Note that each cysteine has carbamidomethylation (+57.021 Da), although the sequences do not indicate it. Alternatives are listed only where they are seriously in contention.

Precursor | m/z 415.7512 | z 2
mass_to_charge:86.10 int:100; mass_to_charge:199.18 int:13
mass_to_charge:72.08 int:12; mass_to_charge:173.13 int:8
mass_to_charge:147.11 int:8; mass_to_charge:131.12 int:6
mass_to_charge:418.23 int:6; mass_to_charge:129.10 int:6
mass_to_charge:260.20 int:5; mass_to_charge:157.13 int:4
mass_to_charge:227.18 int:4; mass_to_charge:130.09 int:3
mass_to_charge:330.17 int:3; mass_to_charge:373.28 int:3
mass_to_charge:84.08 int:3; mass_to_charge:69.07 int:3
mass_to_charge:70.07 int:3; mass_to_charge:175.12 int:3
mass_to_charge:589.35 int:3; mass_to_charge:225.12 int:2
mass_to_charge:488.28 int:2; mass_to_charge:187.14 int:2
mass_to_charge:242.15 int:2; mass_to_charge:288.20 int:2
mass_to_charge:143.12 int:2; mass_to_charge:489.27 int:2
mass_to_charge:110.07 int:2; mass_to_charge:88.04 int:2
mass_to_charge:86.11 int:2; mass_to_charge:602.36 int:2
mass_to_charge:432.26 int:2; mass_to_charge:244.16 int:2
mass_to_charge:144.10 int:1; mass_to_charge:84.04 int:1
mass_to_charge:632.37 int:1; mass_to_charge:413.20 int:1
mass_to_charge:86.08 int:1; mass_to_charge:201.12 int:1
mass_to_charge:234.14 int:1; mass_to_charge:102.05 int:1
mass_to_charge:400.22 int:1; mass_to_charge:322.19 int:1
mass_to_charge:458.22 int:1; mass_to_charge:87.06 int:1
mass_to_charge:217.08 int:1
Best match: IQTDILK
Estimated confidence: 60%
Labelled peaks:
- immonium Q-NH3, 84.04
- immonium K-NH3, 84.08
- immonium L/I, 86.10
- immonium D, 88.04
- y1-H2O, 129.10
- y1-NH3, 130.09
- y1, 147.11
- internal IL-CO, 199.18
- internal TD, 217.08
- b2-NH3, 225.12
- internal IL, 227.18
- b2, 242.15
- y2, 260.20
- internal TDI, 330.17
- y3, 373.28
- b4, 458.22
- y5, 589.35

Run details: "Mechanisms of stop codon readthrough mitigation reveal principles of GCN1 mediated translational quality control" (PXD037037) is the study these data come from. The study's record names Caenorhabditis elegans and Homo sapiens. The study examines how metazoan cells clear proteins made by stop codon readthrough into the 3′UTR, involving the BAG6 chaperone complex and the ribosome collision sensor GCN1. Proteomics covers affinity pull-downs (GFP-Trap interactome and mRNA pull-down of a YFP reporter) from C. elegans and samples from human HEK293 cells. The sample was digested using trypsin. Recorded with HCD fragmentation (instrument: Q Exactive HF).